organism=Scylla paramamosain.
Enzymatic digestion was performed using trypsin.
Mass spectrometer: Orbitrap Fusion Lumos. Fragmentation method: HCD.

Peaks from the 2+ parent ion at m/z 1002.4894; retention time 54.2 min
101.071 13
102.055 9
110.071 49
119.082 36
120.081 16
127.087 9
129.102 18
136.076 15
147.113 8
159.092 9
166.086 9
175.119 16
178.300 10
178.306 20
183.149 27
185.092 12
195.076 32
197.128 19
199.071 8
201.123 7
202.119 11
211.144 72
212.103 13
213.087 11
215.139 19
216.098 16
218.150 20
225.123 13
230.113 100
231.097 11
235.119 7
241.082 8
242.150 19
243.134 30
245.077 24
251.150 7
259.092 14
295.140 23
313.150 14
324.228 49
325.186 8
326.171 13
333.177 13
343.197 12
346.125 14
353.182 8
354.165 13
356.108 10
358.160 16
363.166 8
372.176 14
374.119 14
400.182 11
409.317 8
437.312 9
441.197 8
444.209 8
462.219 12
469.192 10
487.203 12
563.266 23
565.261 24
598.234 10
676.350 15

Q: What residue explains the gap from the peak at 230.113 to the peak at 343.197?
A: That is a gap of 113.084, so it matches leucine or isoleucine (L/I) (residue mass 113.084).

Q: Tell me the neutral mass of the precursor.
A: 2002.964 Da, i.e. (m/z − 1.00728) × 2.

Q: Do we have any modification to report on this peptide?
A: No modifications to list.

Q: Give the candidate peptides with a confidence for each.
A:
- TQIEELEDELQLTEDAK - 99%

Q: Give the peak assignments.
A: 230.11 b2; 563.27 y5; 218.15 y2; 129.10 y1-H2O; 358.16 internal LED; 676.35 y6; 372.18 internal IEE; 346.13 internal TED; 374.12 internal EDE; 212.10 b2-H2O; 101.07 imm Q; 354.17 internal IEE-H2O; 326.17 b3-NH3; 333.18 y3; 343.20 b3; 462.22 y4; 487.20 internal ELED; 213.09 b2-NH3; 202.12 a2; 356.11 internal EDE-H2O; 102.06 imm E; 325.19 b3-H2O; 147.11 y1; 444.21 y4-H2O; 201.12 y2-NH3

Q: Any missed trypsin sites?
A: Count: 0.

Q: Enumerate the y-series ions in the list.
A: y1, y2, y3, y4, y5 and y6.